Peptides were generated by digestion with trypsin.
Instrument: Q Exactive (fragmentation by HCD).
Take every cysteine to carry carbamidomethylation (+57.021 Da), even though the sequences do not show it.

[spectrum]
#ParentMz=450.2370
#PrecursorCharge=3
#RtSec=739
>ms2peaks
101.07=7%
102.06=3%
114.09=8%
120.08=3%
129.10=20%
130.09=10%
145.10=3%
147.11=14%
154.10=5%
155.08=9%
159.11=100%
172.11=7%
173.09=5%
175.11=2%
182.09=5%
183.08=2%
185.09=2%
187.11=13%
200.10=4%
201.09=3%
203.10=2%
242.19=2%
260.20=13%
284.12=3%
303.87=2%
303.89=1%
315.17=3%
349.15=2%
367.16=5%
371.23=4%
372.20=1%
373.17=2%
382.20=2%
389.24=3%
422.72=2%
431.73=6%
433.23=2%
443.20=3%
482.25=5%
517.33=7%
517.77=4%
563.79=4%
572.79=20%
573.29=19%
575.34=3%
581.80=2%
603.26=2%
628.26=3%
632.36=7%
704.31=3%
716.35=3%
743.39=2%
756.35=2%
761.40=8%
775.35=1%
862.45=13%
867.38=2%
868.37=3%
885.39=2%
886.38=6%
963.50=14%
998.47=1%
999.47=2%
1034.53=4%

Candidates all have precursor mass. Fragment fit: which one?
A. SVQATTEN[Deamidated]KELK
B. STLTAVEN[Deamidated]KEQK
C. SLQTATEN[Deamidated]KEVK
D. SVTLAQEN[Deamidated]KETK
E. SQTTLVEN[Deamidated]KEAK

Answer: A

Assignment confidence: very high, 99%
Peak annotations: 147.11 [y1], 260.20 [y2], 389.24 [y3], 517.33 [y4], 632.36 [y5], 761.40 [y6], 862.45 [y7], 431.73 [y7^2+], 963.50 [y8], 482.25 [y8^2+], 1034.53 [y9], 517.77 [y9^2+], 581.80 [y10^2+], 187.11 [b2], 315.17 [b3], 129.10 [y1-H2O], 130.09 [y1-NH3], 242.19 [y2-H2O], 371.23 [y3-H2O], 743.39 [y6-H2O], 372.20 [y6-H2O^2+], 422.72 [y7-H2O^2+], 572.79 [y10-H2O^2+], 573.29 [y10-NH3^2+], 159.11 [a2], 145.10 [int AT-CO], 155.08 [int AT-H2O], 172.11 [int QA-CO], 173.09 [int AT], 175.11 [int TT-CO], 185.09 [int TT-H2O], 200.10 [int QA], 203.10 [int TT], 373.17 [int EN[Deamidated]K], 101.07 [immonium Q], 102.06 [immonium E]